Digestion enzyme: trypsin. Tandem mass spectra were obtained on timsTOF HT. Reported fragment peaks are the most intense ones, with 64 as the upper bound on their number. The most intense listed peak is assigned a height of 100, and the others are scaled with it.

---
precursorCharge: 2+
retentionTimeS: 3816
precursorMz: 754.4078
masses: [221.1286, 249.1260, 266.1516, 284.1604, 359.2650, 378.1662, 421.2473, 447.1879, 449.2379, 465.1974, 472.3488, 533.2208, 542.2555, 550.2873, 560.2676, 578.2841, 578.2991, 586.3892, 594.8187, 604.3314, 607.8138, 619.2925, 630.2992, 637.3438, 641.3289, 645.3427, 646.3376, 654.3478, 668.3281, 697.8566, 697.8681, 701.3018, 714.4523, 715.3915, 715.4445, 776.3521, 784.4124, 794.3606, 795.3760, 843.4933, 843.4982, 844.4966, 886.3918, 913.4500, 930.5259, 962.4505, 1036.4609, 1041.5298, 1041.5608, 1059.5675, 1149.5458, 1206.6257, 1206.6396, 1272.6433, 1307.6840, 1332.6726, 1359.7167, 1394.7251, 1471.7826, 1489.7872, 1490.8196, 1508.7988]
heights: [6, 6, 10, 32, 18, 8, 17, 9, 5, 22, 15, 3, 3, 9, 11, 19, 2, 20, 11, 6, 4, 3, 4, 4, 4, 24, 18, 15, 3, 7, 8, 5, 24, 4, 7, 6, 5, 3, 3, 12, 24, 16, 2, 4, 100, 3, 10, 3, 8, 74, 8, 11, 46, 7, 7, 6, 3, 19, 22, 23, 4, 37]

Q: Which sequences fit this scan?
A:
1) ISTFESEQNLLVK (99%)

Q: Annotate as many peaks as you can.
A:
mz,ion
359.2650,y(3) +LVK
472.3488,y(4) +L
586.3892,y(5) +N
714.4523,y(6) +Q
843.4933,y(7) +E
930.5259,y(8) +S
1059.5675,y(9) +E
1206.6396,y(10) +F
1307.6840,y(11) +T
654.3478,y(11)^2+
1394.7251,y(12) +S
697.8566,y(12)^2+
449.2379,b(4)
578.2841,b(5) +E
794.3606,b(7) +SE
1036.4609,b(9) +QN
1149.5458,b(10) +L
1041.5608,y(9)-H2O
594.8187,y(10)-H2O^2+
645.3427,y(11)-H2O^2+
284.1604,b(3)-H2O
560.2676,b(5)-H2O
776.3521,b(7)-H2O
421.2473,a(4)
550.2873,a(5)
221.1286,TF-CO internal
249.1260,TF internal
378.1662,TFE internal
465.1974,STFE internal

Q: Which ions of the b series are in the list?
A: b4, b5, b7, b9 and b10.